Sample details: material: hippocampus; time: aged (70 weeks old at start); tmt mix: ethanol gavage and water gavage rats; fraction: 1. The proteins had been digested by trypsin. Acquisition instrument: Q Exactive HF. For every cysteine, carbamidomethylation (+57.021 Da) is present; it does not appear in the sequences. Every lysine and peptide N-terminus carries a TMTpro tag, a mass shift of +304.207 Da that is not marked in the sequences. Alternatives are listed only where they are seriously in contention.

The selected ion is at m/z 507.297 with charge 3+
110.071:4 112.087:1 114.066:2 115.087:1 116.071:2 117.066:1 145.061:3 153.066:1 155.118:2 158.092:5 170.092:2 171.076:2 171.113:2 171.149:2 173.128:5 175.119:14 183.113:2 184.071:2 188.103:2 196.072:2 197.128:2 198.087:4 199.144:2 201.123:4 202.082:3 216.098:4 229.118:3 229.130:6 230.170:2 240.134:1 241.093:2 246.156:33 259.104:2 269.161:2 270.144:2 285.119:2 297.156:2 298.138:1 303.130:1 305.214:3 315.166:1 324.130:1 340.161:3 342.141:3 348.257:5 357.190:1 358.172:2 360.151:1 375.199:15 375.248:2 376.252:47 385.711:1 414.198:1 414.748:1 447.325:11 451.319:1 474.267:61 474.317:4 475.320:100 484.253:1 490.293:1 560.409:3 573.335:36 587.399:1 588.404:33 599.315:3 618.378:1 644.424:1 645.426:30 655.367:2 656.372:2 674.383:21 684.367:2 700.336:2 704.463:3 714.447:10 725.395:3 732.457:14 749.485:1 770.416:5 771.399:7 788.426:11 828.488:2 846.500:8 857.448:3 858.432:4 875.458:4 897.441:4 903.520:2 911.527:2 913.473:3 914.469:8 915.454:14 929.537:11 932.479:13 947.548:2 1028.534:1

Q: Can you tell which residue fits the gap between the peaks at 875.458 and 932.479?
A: The difference is 57.021, which corresponds to glycine (G), residue mass 57.021.

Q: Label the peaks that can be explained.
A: 475.320 is b2, 474.267 is y4, 376.252 is b1, 573.335 is y5, 246.156 is y2, 588.404 is b3, 645.426 is b4, 674.383 is y6, 375.199 is y3, 175.119 is y1, 732.457 is b5, 915.454 is y9-NH3, 932.479 is y9, 929.537 is b7-H2O, 788.426 is y7, 447.325 is a2, 714.447 is b5-H2O, 846.500 is b6, 914.469 is y9-H2O, 771.399 is y7-NH3, 229.130 is y2-NH3, 348.257 is a1, 158.092 is y1-NH3, 770.416 is y7-H2O, 173.128 is int(TV-CO), 858.432 is y8-NH3, 875.458 is y8, 201.123 is int(TV), 198.087 is int(NT-H2O), 216.098 is int(NT), 560.409 is a3, 704.463 is a5, 305.214 is cleaved tag, 145.061 is int(GS), 202.082 is int(SN), 229.118 is int(VE), 857.448 is y8-H2O, 656.372 is y6-H2O, 358.172 is y3-NH3, 241.093 is int(GSN-H2O), 285.119 is int(SNT-H2O), 171.149 is int(VV-CO), 183.113 is int(TV-H2O), 171.113 is int(IG), 297.156 is int(NTV-H2O), 947.548 is b7, 259.104 is int(GSN), 188.103 is y3(2+), 199.144 is int(VV), 184.071 is int(SN-H2O), 828.488 is b6-H2O, 117.066 is int(GS-CO), 315.166 is int(NTV), 357.190 is y3-H2O, 303.130 is int(SNT), 385.711 is y7-H2O(2+), 112.087 is imm(R-NH3), 1028.534 is y10-NH3, 360.151 is int(GSNT)

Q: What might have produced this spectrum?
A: AVIGSNTVVEAR [0.99]

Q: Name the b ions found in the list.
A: b1, b2, b3, b4, b5, b6 and b7.